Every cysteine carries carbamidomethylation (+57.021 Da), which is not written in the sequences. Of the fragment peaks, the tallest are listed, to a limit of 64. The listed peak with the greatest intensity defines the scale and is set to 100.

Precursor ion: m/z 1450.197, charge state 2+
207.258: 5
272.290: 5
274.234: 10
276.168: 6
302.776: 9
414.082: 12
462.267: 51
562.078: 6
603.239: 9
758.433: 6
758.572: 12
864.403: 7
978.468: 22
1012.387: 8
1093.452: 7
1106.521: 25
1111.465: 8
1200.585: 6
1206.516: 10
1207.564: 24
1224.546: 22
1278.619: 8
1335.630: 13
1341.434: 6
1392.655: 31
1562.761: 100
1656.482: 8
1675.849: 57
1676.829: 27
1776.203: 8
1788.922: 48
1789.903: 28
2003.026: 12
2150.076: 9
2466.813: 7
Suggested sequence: SLM[Oxidation]SGEEFDVLIIGGGATGAGCALDSVTR
Probability: 99%
Could also be: none in contention
Modifications: oxidation on M3 | Backbone bonds with an ion: 14 of 28 | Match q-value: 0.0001 | Taxon: Drosophila melanogaster | Neutral mass: 2898.379 Da
Peak assignments: 276.168 y2 | 462.267 y4 | 978.468 y9 | 1106.521 y11 | 1207.564 y12 | 1278.619 y13 | 1335.630 y14 | 1392.655 y15 | 1562.761 y17 | 1675.849 y18 | 1788.922 y19 | 2003.026 y21 | 2150.076 y22 | 1012.387 b9 | 1111.465 b10 | 1224.546 b11 | 603.239 b6-H2O | 1093.452 b10-H2O | 1206.516 b11-H2O

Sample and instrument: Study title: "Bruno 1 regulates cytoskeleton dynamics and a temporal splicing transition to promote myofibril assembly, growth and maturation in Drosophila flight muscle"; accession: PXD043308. Taxonomy: Drosophila melanogaster. Recorded for this sample: material: flight muscle. Enzymatic digestion was performed using trypsin. Setup: Q Exactive HF, HCD.